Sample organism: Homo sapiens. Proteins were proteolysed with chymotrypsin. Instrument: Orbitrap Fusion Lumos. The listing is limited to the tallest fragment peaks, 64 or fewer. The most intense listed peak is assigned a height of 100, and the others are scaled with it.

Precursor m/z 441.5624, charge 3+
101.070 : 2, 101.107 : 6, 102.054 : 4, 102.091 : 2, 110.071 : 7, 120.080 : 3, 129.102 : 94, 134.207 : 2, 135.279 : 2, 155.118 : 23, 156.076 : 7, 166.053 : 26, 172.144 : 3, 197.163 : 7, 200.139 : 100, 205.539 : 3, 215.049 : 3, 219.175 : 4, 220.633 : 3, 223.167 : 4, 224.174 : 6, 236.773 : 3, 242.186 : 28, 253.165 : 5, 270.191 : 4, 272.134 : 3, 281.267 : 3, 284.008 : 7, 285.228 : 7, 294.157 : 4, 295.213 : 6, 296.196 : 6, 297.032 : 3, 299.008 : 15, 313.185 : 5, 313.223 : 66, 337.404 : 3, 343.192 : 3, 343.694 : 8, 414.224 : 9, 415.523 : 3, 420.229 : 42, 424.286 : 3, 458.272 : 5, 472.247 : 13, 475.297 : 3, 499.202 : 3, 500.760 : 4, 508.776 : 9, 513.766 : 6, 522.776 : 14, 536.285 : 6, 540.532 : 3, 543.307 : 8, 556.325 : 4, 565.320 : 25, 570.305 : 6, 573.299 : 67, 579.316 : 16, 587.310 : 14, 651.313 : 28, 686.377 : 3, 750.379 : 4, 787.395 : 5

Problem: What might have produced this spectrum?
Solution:
* IRSTDVDRTLM(ox) | high, 99%

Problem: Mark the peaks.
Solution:
166.05,y1 +M(ox)
536.29,y4 +RTL
651.31,y5 +D
750.38,y6 +V
270.19,b2 +IR
458.27,b4 +ST
573.30,b5 +D
787.40,b7 +VD
472.25,b8^2 +R
522.78,b9^2 +T
579.32,b10^2 +L
102.05,y1-CH4SO
587.31,y5-CH4SO
686.38,y6-CH4SO
253.17,b2-NH3
220.63,b4-H2O^2
513.77,b9-H2O^2
570.31,b10-H2O^2
420.23,precursor-CH4SO^3

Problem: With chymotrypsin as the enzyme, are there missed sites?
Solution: 1 (after L10).

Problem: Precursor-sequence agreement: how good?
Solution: Theory gives m/z 441.5626; the error is then -0.5 ppm.

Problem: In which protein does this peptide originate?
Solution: Prostatic acid phosphatase (ACP3, P15309), residues 104 to 114.

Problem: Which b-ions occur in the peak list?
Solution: b2, b4, b5, b7, b8, b9 and b10.